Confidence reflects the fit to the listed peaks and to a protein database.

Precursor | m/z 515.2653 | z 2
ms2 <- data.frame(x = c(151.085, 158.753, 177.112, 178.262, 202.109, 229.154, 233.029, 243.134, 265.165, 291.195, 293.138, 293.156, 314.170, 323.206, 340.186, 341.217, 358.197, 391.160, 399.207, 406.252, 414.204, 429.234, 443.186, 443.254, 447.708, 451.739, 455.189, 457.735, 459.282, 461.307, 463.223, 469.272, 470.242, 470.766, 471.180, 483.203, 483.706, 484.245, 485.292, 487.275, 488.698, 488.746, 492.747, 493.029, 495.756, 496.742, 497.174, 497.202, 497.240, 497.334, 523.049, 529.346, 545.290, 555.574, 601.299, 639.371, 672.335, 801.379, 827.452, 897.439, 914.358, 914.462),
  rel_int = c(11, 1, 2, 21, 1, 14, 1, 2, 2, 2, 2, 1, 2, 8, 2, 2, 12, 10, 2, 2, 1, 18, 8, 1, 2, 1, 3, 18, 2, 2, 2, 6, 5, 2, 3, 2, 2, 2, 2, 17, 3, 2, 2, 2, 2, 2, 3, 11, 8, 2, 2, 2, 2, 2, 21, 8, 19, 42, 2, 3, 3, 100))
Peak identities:
- 229.154: y2 +LP
- 358.197: y3 +E
- 429.234: y4 +A
- 639.371: y6 +PL
- 391.160: b3 +FEN
- 601.299: b5 +PL
- 672.335: b6 +A
- 801.379: b7 +E
- 914.462: b8 +L
- 340.186: y3-H2O
- 897.439: b8-NH3
- 243.134: int(EL)
- 314.170: int(LAE)
Candidates:
1. FENPLAELP [firm]
Modified residues: none
Chemical formula: C48H72N10O15
Mass error: -1.8 ppm
Bond coverage: 5 of 8
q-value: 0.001
From protein: Platelet glycoprotein V (GP5, P40197)
Species: Homo sapiens
Order taken from the database: F1-N3, P4-L5

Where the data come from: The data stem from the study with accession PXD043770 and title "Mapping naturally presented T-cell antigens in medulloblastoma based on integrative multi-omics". Sample organism: Homo sapiens. Conditions of this sample: material: brain tumor tissue; clinical group: medulloblastoma; extract: HLA class I immunoprecipitation (W6/32). There was no protease digestion in this experiment. Instrument used: Orbitrap Fusion Lumos. Fragmentation used: CID.